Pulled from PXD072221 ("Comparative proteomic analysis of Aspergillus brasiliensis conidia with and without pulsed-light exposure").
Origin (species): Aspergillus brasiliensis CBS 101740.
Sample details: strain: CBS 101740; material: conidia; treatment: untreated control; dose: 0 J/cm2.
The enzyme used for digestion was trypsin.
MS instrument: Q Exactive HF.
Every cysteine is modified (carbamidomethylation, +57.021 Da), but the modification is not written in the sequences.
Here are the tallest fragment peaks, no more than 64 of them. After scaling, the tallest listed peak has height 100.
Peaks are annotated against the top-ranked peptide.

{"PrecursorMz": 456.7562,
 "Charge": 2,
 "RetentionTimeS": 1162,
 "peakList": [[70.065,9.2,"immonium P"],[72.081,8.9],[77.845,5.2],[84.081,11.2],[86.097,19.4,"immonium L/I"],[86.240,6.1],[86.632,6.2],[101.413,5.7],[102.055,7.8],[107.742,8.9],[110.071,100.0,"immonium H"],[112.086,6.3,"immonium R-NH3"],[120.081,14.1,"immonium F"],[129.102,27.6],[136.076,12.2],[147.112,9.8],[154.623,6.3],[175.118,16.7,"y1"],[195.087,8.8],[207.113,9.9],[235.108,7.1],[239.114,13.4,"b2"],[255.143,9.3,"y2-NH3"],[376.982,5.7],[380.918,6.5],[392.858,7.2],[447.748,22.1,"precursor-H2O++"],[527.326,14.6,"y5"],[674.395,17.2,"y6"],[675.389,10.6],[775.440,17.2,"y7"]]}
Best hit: HTFALAPR (98%)
Chemical formula: C42H65N13O10
Intensity explained: 60%
Backbone bonds with an ion: 4 of 7
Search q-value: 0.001
Observed mass: 911.498 Da